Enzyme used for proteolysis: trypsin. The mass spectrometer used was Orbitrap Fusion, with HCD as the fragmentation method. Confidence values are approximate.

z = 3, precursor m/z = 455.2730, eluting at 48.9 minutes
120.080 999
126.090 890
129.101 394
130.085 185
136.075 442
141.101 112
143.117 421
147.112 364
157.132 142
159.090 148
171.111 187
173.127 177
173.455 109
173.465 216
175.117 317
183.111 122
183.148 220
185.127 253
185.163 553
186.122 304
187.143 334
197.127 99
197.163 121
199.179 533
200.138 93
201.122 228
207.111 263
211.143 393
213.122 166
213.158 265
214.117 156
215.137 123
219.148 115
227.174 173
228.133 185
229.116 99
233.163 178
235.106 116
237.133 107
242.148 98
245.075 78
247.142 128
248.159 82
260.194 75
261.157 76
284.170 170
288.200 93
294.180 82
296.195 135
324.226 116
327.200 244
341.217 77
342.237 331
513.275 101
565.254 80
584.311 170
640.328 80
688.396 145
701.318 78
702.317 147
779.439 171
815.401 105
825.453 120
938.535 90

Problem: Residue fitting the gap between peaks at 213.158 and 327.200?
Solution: That is a gap of 114.042, so it matches asparagine (N) (residue mass 114.043).

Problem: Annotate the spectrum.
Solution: {"y1+ +K": 147.112, "y2+ +H": 284.170, "y5+ +ASA": 513.275, "y6+ +A": 584.311, "y9+ +AGI": 825.453, "y10+ +L": 938.535, "b2+ +VL": 213.158, "b3+ +N": 327.200, "y1-H2O+": 129.101, "y1-NH3+": 130.085, "a2+": 185.163}

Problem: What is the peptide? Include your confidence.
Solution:
- VLNVLAGIAASAHK: firm

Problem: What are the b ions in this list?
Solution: b2 and b3.

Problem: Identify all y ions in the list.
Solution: y1, y2, y5, y6, y9 and y10.